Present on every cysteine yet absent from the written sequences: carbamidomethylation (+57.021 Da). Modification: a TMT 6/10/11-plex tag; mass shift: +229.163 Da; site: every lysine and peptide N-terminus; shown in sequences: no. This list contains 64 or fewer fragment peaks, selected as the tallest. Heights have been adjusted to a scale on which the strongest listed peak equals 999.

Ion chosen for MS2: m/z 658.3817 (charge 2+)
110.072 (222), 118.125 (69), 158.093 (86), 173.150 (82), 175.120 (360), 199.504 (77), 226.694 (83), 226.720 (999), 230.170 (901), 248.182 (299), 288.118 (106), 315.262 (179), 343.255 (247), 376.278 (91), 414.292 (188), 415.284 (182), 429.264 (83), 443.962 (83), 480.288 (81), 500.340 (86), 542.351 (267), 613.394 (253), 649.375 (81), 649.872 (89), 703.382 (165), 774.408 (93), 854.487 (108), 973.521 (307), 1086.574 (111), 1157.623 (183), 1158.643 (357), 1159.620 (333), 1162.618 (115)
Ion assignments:
y1: 175.120
y7: 703.382
y8: 774.408
y10: 973.521
b1: 343.255
b2: 414.292
b3: 542.351
b4: 613.394
b7: 854.487
y1-17: 158.093
a1: 315.262
prec-18^2: 649.375
prec-17^2: 649.872
tag ion: 230.170
Match: LAQAPSGISSR, probable, 90%
Modified residues: only the fixed ones
Molecular formula: C53[13C]4H99N16[15N]O18
Calculated monoisotopic mass: 1314.7459 Da
Error: +2.3 ppm
Backbone bonds with an ion: 6 of 10
Neutral mass: 1314.749 Da
Order not fixed by the main ion series: P5-G7, I8-S10

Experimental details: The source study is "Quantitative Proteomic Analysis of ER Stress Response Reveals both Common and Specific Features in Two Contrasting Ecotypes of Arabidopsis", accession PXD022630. Organism: Arabidopsis thaliana. Sample details: material: whole seedlings. For digestion, trypsin was used. Instrument: Q Exactive; fragmentation: HCD.